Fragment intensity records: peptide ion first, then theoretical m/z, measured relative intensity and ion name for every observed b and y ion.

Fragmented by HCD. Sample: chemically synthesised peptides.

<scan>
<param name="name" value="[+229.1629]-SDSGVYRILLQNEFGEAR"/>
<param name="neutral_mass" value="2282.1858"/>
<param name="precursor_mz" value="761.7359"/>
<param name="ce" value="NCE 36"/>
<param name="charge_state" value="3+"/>
<data>
<p mz="175.119" intensity="80" label="y1"/>
<p mz="246.156" intensity="60" label="y2"/>
<p mz="317.202" intensity="13" label="b1"/>
<p mz="432.229" intensity="60" label="b2"/>
<p mz="497.761" intensity="27" label="b7²⁺"/>
<p mz="519.261" intensity="7" label="b3"/>
<p mz="554.303" intensity="7" label="b8²⁺"/>
<p mz="576.283" intensity="20" label="b4"/>
<p mz="579.289" intensity="40" label="y5"/>
<p mz="610.845" intensity="20" label="b9²⁺"/>
<p mz="667.388" intensity="20" label="b10²⁺"/>
<p mz="675.351" intensity="67" label="b5"/>
<p mz="708.331" intensity="7" label="y6"/>
<p mz="731.417" intensity="33" label="b11²⁺"/>
<p mz="788.438" intensity="27" label="b12²⁺"/>
<p mz="822.374" intensity="27" label="y7"/>
<p mz="838.414" intensity="13" label="b6"/>
<p mz="852.960" intensity="67" label="b13²⁺"/>
<p mz="854.462" intensity="7" label="y14²⁺"/>
<p mz="882.973" intensity="7" label="y15²⁺"/>
<p mz="926.494" intensity="100" label="b14²⁺"/>
<p mz="950.433" intensity="33" label="y8"/>
<p mz="955.004" intensity="33" label="b15²⁺"/>
<p mz="984.003" intensity="13" label="y17²⁺"/>
<p mz="1019.526" intensity="60" label="b16²⁺"/>
<p mz="1055.044" intensity="33" label="b17²⁺"/>
<p mz="1176.601" intensity="33" label="y10"/>
<p mz="1289.685" intensity="27" label="y11"/>
</data>
</scan>

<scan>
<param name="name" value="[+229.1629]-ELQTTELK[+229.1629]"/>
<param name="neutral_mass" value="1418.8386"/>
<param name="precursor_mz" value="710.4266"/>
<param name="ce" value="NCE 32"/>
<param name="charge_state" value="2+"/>
<data>
<p mz="359.213" intensity="100" label="b1"/>
<p mz="376.276" intensity="97" label="y1"/>
<p mz="472.297" intensity="69" label="b2"/>
<p mz="489.360" intensity="57" label="y2"/>
<p mz="600.355" intensity="72" label="b3"/>
<p mz="618.402" intensity="31" label="y3"/>
<p mz="719.450" intensity="27" label="y4"/>
<p mz="802.451" intensity="28" label="b5"/>
<p mz="820.498" intensity="61" label="y5"/>
<p mz="931.493" intensity="69" label="b6"/>
<p mz="948.556" intensity="46" label="y6"/>
<p mz="1044.578" intensity="40" label="b7"/>
<p mz="1061.640" intensity="57" label="y7"/>
</data>
</scan>

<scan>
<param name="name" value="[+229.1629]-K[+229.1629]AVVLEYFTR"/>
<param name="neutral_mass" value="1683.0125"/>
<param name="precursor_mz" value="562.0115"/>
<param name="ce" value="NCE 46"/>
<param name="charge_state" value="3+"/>
<data>
<p mz="175.119" intensity="69" label="y1"/>
<p mz="276.167" intensity="12" label="y2"/>
<p mz="294.218" intensity="37" label="b1²⁺"/>
<p mz="329.736" intensity="61" label="b2²⁺"/>
<p mz="379.270" intensity="95" label="b3²⁺"/>
<p mz="423.235" intensity="10" label="y3"/>
<p mz="428.805" intensity="100" label="b4²⁺"/>
<p mz="485.347" intensity="54" label="b5²⁺"/>
<p mz="549.868" intensity="56" label="b6²⁺"/>
<p mz="586.298" intensity="43" label="y4"/>
<p mz="587.428" intensity="14" label="b1"/>
<p mz="631.400" intensity="4" label="b7²⁺"/>
<p mz="658.465" intensity="12" label="b2"/>
<p mz="715.341" intensity="14" label="y5"/>
<p mz="757.534" intensity="15" label="b3"/>
<p mz="828.425" intensity="18" label="y6"/>
<p mz="856.602" intensity="10" label="b4"/>
<p mz="927.493" intensity="15" label="y7"/>
<p mz="969.686" intensity="5" label="b5"/>
<p mz="1026.562" intensity="6" label="y8"/>
<p mz="1097.599" intensity="14" label="y9"/>
</data>
</scan>

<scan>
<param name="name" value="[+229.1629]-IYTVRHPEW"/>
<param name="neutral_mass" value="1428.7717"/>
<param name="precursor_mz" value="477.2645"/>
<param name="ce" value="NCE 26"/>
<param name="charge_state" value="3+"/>
<data>
<p mz="205.097" intensity="15" label="y1"/>
<p mz="334.140" intensity="2" label="y2"/>
<p mz="343.254" intensity="3" label="b1"/>
<p mz="431.193" intensity="15" label="y3"/>
<p mz="431.771" intensity="28" label="b5²⁺"/>
<p mz="500.301" intensity="82" label="b6²⁺"/>
<p mz="506.318" intensity="3" label="b2"/>
<p mz="548.827" intensity="4" label="b7²⁺"/>
<p mz="607.365" intensity="4" label="b3"/>
<p mz="613.348" intensity="100" label="b8²⁺"/>
<p mz="706.434" intensity="2" label="b4"/>
<p mz="724.353" intensity="3" label="y5"/>
<p mz="823.421" intensity="1" label="y6"/>
<p mz="862.535" intensity="8" label="b5"/>
</data>
</scan>

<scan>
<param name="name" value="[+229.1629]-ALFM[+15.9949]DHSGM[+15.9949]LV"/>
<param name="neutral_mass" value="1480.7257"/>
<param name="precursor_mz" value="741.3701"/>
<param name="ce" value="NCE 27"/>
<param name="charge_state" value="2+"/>
<data>
<p mz="231.170" intensity="3" label="y2"/>
<p mz="301.207" intensity="5" label="b1"/>
<p mz="378.206" intensity="4" label="y3"/>
<p mz="414.291" intensity="6" label="b2"/>
<p mz="435.227" intensity="2" label="y4"/>
<p mz="480.744" intensity="11" label="b6²⁺"/>
<p mz="522.259" intensity="8" label="y5"/>
<p mz="524.260" intensity="25" label="b7²⁺"/>
<p mz="552.771" intensity="21" label="b8²⁺"/>
<p mz="561.360" intensity="4" label="b3"/>
<p mz="626.289" intensity="100" label="b9²⁺"/>
<p mz="659.318" intensity="9" label="y6"/>
<p mz="682.831" intensity="99" label="b10²⁺"/>
<p mz="708.395" intensity="4" label="b4"/>
<p mz="774.345" intensity="2" label="y7"/>
<p mz="823.422" intensity="9" label="b5"/>
<p mz="921.380" intensity="1" label="y8"/>
<p mz="960.481" intensity="15" label="b6"/>
<p mz="1047.513" intensity="3" label="b7"/>
<p mz="1068.449" intensity="2" label="y9"/>
<p mz="1104.535" intensity="2" label="b8"/>
<p mz="1181.533" intensity="1" label="y10"/>
</data>
</scan>

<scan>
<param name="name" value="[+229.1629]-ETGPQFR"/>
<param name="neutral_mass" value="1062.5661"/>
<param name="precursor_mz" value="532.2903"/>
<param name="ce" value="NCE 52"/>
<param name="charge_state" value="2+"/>
<data>
<p mz="175.119" intensity="59" label="y1"/>
<p mz="274.153" intensity="1" label="y4²⁺"/>
<p mz="322.187" intensity="8" label="y2"/>
<p mz="359.213" intensity="38" label="b1"/>
<p mz="450.246" intensity="2" label="y3"/>
<p mz="460.260" intensity="31" label="b2"/>
<p mz="517.282" intensity="100" label="b3"/>
<p mz="547.299" intensity="6" label="y4"/>
<p mz="604.320" intensity="6" label="y5"/>
<p mz="614.335" intensity="3" label="b4"/>
<p mz="705.368" intensity="8" label="y6"/>
<p mz="742.393" intensity="3" label="b5"/>
</data>
</scan>

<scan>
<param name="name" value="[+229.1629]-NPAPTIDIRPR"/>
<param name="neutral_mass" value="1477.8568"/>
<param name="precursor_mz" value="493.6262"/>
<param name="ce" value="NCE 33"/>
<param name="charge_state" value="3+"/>
<data>
<p mz="175.119" intensity="2" label="y1"/>
<p mz="271.182" intensity="100" label="y4²⁺"/>
<p mz="272.172" intensity="5" label="y2"/>
<p mz="328.696" intensity="1" label="y5²⁺"/>
<p mz="344.213" intensity="24" label="b1"/>
<p mz="441.266" intensity="2" label="b2"/>
<p mz="484.288" intensity="9" label="y8²⁺"/>
<p mz="512.303" intensity="15" label="b3"/>
<p mz="541.357" intensity="4" label="y4"/>
<p mz="568.333" intensity="8" label="y10²⁺"/>
<p mz="604.353" intensity="1" label="b9²⁺"/>
<p mz="656.384" intensity="2" label="y5"/>
<p mz="710.403" intensity="3" label="b5"/>
<p mz="938.514" intensity="11" label="b7"/>
<p mz="967.568" intensity="2" label="y8"/>
</data>
</scan>

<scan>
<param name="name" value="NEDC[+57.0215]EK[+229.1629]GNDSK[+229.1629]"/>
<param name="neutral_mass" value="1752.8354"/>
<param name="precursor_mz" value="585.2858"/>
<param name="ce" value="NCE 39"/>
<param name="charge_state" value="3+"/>
<data>
<p mz="244.093" intensity="46" label="b2"/>
<p mz="359.120" intensity="15" label="b3"/>
<p mz="376.276" intensity="39" label="y1"/>
<p mz="463.308" intensity="83" label="y2"/>
<p mz="553.832" intensity="85" label="y6²⁺"/>
<p mz="578.335" intensity="59" label="y3"/>
<p mz="618.353" intensity="39" label="y7²⁺"/>
<p mz="692.378" intensity="18" label="y4"/>
<p mz="698.369" intensity="57" label="y8²⁺"/>
<p mz="749.399" intensity="53" label="y5"/>
<p mz="755.882" intensity="100" label="y9²⁺"/>
</data>
</scan>

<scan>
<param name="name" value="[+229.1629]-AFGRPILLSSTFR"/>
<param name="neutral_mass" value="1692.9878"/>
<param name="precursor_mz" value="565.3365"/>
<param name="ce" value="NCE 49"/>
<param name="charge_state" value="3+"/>
<data>
<p mz="175.119" intensity="100" label="y1"/>
<p mz="301.207" intensity="71" label="b1"/>
<p mz="322.187" intensity="16" label="y2"/>
<p mz="331.203" intensity="18" label="b4²⁺"/>
<p mz="379.729" intensity="6" label="b5²⁺"/>
<p mz="423.235" intensity="5" label="y3"/>
<p mz="436.271" intensity="13" label="b6²⁺"/>
<p mz="448.276" intensity="46" label="b2"/>
<p mz="492.813" intensity="19" label="b7²⁺"/>
<p mz="505.297" intensity="31" label="b3"/>
<p mz="510.267" intensity="10" label="y4"/>
<p mz="549.355" intensity="8" label="b8²⁺"/>
<p mz="592.871" intensity="6" label="b9²⁺"/>
<p mz="597.299" intensity="25" label="y5"/>
<p mz="636.387" intensity="3" label="b10²⁺"/>
<p mz="661.398" intensity="2" label="b4"/>
<p mz="697.401" intensity="2" label="y12²⁺"/>
<p mz="710.383" intensity="23" label="y6"/>
<p mz="823.467" intensity="19" label="y7"/>
<p mz="936.551" intensity="6" label="y8"/>
<p mz="984.619" intensity="1" label="b7"/>
<p mz="1033.604" intensity="23" label="y9"/>
<p mz="1189.705" intensity="3" label="y10"/>
</data>
</scan>

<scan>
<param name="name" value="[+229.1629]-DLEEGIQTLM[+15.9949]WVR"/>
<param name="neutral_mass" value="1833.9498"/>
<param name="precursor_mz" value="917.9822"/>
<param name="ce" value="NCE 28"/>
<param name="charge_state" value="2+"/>
<data>
<p mz="175.119" intensity="5" label="y1"/>
<p mz="345.197" intensity="8" label="b1"/>
<p mz="458.281" intensity="3" label="b2"/>
<p mz="460.267" intensity="2" label="y3"/>
<p mz="587.324" intensity="6" label="b3"/>
<p mz="716.366" intensity="6" label="b4"/>
<p mz="773.388" intensity="4" label="b5"/>
<p mz="886.472" intensity="100" label="b6"/>
<p mz="949.492" intensity="1" label="y7"/>
<p mz="1014.531" intensity="4" label="b7"/>
<p mz="1115.578" intensity="3" label="b8"/>
<p mz="1119.598" intensity="2" label="y9"/>
<p mz="1228.662" intensity="3" label="b9"/>
<p mz="1248.641" intensity="2" label="y10"/>
<p mz="1375.698" intensity="1" label="b10"/>
<p mz="1377.683" intensity="1" label="y11"/>
<p mz="1490.767" intensity="1" label="y12"/>
</data>
</scan>

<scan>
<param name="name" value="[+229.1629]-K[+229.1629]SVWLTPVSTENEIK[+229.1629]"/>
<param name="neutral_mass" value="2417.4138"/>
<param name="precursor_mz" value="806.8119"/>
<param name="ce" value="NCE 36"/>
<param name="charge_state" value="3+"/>
<data>
<p mz="337.734" intensity="11" label="b2²⁺"/>
<p mz="376.276" intensity="95" label="y1"/>
<p mz="387.268" intensity="42" label="b3²⁺"/>
<p mz="480.308" intensity="79" label="b4²⁺"/>
<p mz="489.360" intensity="47" label="y2"/>
<p mz="536.850" intensity="84" label="b5²⁺"/>
<p mz="587.373" intensity="100" label="b6²⁺"/>
<p mz="618.402" intensity="21" label="y3"/>
<p mz="623.348" intensity="11" label="y9²⁺"/>
<p mz="674.460" intensity="5" label="b2"/>
<p mz="685.434" intensity="21" label="b8²⁺"/>
<p mz="728.950" intensity="5" label="b9²⁺"/>
<p mz="732.445" intensity="37" label="y4"/>
<p mz="773.529" intensity="16" label="b3"/>
<p mz="861.488" intensity="21" label="y5"/>
<p mz="959.608" intensity="32" label="b4"/>
<p mz="962.536" intensity="21" label="y6"/>
<p mz="1049.568" intensity="53" label="y7"/>
<p mz="1072.692" intensity="26" label="b5"/>
<p mz="1148.636" intensity="11" label="y8"/>
<p mz="1173.740" intensity="26" label="b6"/>
<p mz="1245.689" intensity="53" label="y9"/>
<p mz="1346.736" intensity="11" label="y10"/>
</data>
</scan>

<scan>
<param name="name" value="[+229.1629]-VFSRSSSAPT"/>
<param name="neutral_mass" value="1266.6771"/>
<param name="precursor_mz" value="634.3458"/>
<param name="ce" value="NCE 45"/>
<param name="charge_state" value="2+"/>
<data>
<p mz="120.066" intensity="1" label="y1"/>
<p mz="217.118" intensity="100" label="y2"/>
<p mz="288.155" intensity="3" label="y3"/>
<p mz="329.239" intensity="45" label="b1"/>
<p mz="375.187" intensity="3" label="y4"/>
<p mz="403.740" intensity="3" label="b5²⁺"/>
<p mz="447.256" intensity="3" label="b6²⁺"/>
<p mz="462.219" intensity="1" label="y5"/>
<p mz="476.307" intensity="26" label="b2"/>
<p mz="490.772" intensity="8" label="b7²⁺"/>
<p mz="526.290" intensity="3" label="b8²⁺"/>
<p mz="563.339" intensity="13" label="b3"/>
<p mz="574.817" intensity="2" label="b9²⁺"/>
<p mz="705.353" intensity="2" label="y7"/>
<p mz="719.440" intensity="1" label="b4"/>
<p mz="792.385" intensity="2" label="y8"/>
<p mz="893.504" intensity="1" label="b6"/>
<p mz="939.453" intensity="5" label="y9"/>
<p mz="980.536" intensity="4" label="b7"/>
<p mz="1051.573" intensity="3" label="b8"/>
</data>
</scan>

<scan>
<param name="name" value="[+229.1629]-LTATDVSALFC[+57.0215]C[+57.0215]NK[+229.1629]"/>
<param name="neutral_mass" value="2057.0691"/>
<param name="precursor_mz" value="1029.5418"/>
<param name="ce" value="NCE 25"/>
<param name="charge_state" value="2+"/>
<data>
<p mz="343.254" intensity="70" label="b1"/>
<p mz="376.276" intensity="51" label="y1"/>
<p mz="444.302" intensity="28" label="b2"/>
<p mz="490.319" intensity="12" label="y2"/>
<p mz="515.339" intensity="35" label="b3"/>
<p mz="616.387" intensity="21" label="b4"/>
<p mz="650.349" intensity="15" label="y3"/>
<p mz="731.414" intensity="100" label="b5"/>
<p mz="810.380" intensity="38" label="y4"/>
<p mz="830.482" intensity="52" label="b6"/>
<p mz="917.514" intensity="22" label="b7"/>
<p mz="957.448" intensity="63" label="y5"/>
<p mz="988.551" intensity="38" label="b8"/>
<p mz="1070.532" intensity="40" label="y6"/>
<p mz="1101.635" intensity="44" label="b9"/>
<p mz="1141.570" intensity="24" label="y7"/>
<p mz="1228.602" intensity="56" label="y8"/>
<p mz="1248.704" intensity="21" label="b10"/>
<p mz="1327.670" intensity="66" label="y9"/>
<p mz="1715.829" intensity="17" label="y13"/>
</data>
</scan>

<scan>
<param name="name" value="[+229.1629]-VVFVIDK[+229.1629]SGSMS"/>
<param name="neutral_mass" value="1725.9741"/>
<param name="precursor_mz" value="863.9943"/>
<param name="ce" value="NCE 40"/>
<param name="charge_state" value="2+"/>
<data>
<p mz="329.239" intensity="100" label="b1"/>
<p mz="428.307" intensity="66" label="b2"/>
<p mz="575.375" intensity="60" label="b3"/>
<p mz="630.410" intensity="4" label="b7²⁺"/>
<p mz="673.926" intensity="3" label="b8²⁺"/>
<p mz="674.444" intensity="36" label="b4"/>
<p mz="702.437" intensity="3" label="b9²⁺"/>
<p mz="745.953" intensity="5" label="b10²⁺"/>
<p mz="787.528" intensity="8" label="b5"/>
<p mz="811.473" intensity="3" label="b11²⁺"/>
<p mz="825.434" intensity="28" label="y6"/>
<p mz="902.555" intensity="18" label="b6"/>
<p mz="940.461" intensity="11" label="y7"/>
<p mz="1053.545" intensity="9" label="y8"/>
<p mz="1152.613" intensity="5" label="y9"/>
<p mz="1299.682" intensity="7" label="y10"/>
<p mz="1398.750" intensity="6" label="y11"/>
</data>
</scan>